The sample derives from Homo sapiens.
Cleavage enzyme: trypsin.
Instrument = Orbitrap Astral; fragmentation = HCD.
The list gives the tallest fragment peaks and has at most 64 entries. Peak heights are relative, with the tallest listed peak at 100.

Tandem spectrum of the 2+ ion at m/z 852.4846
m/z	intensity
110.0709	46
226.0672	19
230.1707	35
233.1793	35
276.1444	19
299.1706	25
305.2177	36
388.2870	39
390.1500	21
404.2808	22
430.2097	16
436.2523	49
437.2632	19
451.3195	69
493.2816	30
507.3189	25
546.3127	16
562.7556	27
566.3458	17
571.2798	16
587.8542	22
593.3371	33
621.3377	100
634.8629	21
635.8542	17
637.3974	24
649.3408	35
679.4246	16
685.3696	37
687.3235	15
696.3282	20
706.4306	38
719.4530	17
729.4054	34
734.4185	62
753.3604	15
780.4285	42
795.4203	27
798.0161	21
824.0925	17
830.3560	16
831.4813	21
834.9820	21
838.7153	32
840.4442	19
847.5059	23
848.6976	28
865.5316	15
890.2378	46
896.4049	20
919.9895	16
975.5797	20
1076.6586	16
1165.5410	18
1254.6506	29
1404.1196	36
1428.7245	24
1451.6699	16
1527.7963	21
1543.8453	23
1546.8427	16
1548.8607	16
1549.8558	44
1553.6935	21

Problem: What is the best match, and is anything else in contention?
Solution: (tmtpro)-MGQIIQYDK(tmtpro) (confidence 0.99)

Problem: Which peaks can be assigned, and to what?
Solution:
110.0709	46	?
226.0672	19	?
230.1707	35	?
233.1793	35	?
276.1444	19	?
299.1706	25	int(GQI)
305.2177	36	?
388.2870	39	?
390.1500	21	?
404.2808	22	?
430.2097	16	?
436.2523	49	b1
437.2632	19	?
451.3195	69	y1
493.2816	30	b2
507.3189	25	?
546.3127	16	?
562.7556	27	?
566.3458	17	y2
571.2798	16	?
587.8542	22	?
593.3371	33	a3
621.3377	100	b3
634.8629	21	y8^2
635.8542	17	?
637.3974	24	?
649.3408	35	?
679.4246	16	?
685.3696	37	?
687.3235	15	?
696.3282	20	?
706.4306	38	?
719.4530	17	?
729.4054	34	y3
734.4185	62	b4
753.3604	15	?
780.4285	42	?
795.4203	27	?
798.0161	21	?
824.0925	17	?
830.3560	16	?
831.4813	21	?
834.9820	21	?
838.7153	32	?
840.4442	19	y4-17
847.5059	23	b5
848.6976	28	?
865.5316	15	?
890.2378	46	?
896.4049	20	?
919.9895	16	?
975.5797	20	b6
1076.6586	16	?
1165.5410	18	?
1254.6506	29	?
1404.1196	36	?
1428.7245	24	?
1451.6699	16	?
1527.7963	21	?
1543.8453	23	?
1546.8427	16	?
1548.8607	16	?
1549.8558	44	?
1553.6935	21	?